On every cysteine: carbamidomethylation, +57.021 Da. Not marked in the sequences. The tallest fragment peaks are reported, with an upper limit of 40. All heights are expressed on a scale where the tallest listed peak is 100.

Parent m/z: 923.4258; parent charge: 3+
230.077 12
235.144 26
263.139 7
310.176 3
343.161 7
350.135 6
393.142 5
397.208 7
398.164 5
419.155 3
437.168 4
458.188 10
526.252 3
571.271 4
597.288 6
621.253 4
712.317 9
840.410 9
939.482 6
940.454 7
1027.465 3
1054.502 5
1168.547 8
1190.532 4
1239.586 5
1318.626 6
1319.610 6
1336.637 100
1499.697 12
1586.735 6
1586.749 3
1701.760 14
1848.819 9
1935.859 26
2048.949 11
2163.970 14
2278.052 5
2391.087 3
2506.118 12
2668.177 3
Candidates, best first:
1) VYN[+0.9840]NLDISFDSYPANDVKDAESYK - toss-up, 55%
2) VYNN[+0.9840]LDISFDSYPANDVKDAESYK - long shot, 25%
3) VYNNLDISFDSYPANDVKDAESYK at M+1 - long shot, 20%
Species: Verticillium dahliae
Neutral mass: 2767.256 Da
Interpreted peaks, assuming the first:
  310.18 y2
  397.21 y3
  526.25 y4
  597.29 y5
  712.32 y6
  840.41 y7
  939.48 y8
  1054.50 y9
  1168.55 y10
  1239.59 y11
  1336.64 y12
  1499.70 y13
  1586.74 y14
  1701.76 y15
  1848.82 y16
  1935.86 y17
  2048.95 y18
  2163.97 y19
  2391.09 y21
  2506.12 y22
  263.14 b2
  1318.63 y12-18
  1319.61 y12-17
  235.14 a2
  230.08 int. N[+0.9840]N
  343.16 int. N[+0.9840]NL
  350.14 int. SFD
  393.14 int. YN[+0.9840]N
  398.16 int. PAND
  437.17 int. SFDS
  458.19 int. N[+0.9840]NLD

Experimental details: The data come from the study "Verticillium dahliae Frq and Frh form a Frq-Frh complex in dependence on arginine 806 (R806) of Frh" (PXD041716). The sample was obtained from Verticillium dahliae JR2. Sample conditions: strain: JR2; material: mycelium; medium: simulated xylem medium; time: 2 days; extract: GFP pull-down eluate. Protease used: trypsin. These spectra were measured on Q Exactive HF. Where isotope peaks gave a fragment's charge, it was converted to its singly charged m/z.